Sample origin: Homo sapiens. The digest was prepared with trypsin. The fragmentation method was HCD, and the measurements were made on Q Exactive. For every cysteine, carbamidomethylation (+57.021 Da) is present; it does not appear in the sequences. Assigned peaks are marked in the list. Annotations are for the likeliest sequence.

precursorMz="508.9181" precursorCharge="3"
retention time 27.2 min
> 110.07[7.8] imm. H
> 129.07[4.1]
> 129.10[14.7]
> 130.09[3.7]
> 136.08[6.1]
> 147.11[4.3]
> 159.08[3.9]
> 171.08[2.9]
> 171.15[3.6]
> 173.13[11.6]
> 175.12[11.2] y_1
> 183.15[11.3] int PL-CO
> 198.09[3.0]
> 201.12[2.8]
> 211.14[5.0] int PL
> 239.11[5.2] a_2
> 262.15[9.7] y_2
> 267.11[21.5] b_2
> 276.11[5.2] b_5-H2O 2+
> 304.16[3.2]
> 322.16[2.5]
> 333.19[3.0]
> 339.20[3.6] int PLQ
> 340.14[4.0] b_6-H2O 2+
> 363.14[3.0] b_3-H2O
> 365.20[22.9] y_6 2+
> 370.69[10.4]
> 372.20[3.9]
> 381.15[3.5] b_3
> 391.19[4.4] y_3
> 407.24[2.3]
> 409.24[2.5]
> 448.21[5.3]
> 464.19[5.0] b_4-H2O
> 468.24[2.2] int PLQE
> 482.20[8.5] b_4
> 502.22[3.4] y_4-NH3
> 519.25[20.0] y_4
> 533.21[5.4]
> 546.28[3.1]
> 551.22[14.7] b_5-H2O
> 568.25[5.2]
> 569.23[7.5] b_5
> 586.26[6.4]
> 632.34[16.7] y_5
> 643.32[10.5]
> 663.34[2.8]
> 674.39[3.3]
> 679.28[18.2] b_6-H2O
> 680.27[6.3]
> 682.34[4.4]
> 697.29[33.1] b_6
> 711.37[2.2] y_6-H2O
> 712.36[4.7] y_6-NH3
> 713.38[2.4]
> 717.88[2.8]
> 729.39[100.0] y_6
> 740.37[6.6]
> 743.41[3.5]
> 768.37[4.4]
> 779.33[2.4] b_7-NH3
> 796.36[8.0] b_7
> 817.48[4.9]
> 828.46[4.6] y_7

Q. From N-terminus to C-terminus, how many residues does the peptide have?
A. Peptide length = 13 residues.

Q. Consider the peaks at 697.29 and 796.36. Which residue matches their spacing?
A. The separation is 99.07, consistent with valine (V) at residue mass 99.07.

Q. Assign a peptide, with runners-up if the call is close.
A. HENTSQVPLQESR (almost certain)

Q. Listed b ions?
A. b2, b3, b4, b5, b6 and b7.